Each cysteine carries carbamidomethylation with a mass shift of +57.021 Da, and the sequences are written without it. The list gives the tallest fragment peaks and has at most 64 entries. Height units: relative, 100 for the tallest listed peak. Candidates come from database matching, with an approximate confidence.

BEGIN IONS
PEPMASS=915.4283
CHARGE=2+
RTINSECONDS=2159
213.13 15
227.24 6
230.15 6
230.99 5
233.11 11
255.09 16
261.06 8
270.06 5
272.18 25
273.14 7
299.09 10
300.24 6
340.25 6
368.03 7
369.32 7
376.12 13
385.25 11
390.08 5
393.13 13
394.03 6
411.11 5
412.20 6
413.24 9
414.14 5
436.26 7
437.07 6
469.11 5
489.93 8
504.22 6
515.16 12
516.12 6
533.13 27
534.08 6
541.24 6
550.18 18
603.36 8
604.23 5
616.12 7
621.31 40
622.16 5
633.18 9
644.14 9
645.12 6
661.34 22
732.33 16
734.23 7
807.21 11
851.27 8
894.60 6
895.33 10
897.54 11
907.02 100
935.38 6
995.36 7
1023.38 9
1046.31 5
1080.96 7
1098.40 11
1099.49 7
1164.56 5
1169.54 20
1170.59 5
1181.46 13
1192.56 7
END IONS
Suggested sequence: RDIFEAYQGEAPYDR - firm
Molecular formula: C81H116N22O27
Explained intensity: 49%
Backbone bonds with an ion: 8 of 14
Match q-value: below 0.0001
Precursor neutral mass: 1828.842 Da
Residues whose order the peaks leave open: R1-D2, F4-E5, G9-E10, P12-R15
Fragment assignments:
- y4+, 550.18
- y5+ +A, 621.31
- y7+ +GE, 807.21
- y8+ +Q, 935.38
- y9+ +Y, 1098.40
- y10+ +A, 1169.54
- b2+ +RD, 272.18
- b3+ +I, 385.25
- b5+ +FE, 661.34
- b6+ +A, 732.33
- b7+ +Y, 895.33
- b8+ +Q, 1023.38
- y3-NH3+, 436.26
- y4-NH3+, 533.13
- y5-H2O+, 603.36
- b2-NH3+, 255.09
- b3-NH3+, 368.03
- b4-NH3+, 515.16
- b5-NH3+, 644.14
- b10-NH3+, 1192.56
- a4+, 504.22
- a5+, 633.18
- a10+, 1181.46
- y4-NH3+ M+1, 534.08
- y5+ M+1, 622.16
- y9+ M+1, 1099.49
- y10+ M+1, 1170.59

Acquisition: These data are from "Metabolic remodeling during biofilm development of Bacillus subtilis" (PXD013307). The biological material was derived from Bacillus subtilis subsp. subtilis NCIB 3610 = ATCC 6051 = DSM 10. Cell pellets lysed in 6 M guanidine HCl with heating, methanol precipitation, reduction/alkylation (TCEP/CAA) in urea, overnight trypsin digestion, Strata-X desalting; peptides analysed by nanoLC-MS/MS on Orbitrap instruments. Sample details: strain: NCIB 3610; material: pellicle biofilm cells; time: 28 h. Proteins were subjected to digestion with trypsin. Fragmentation method: HCD. MS2 resolution: low (0.5 m/z tolerance).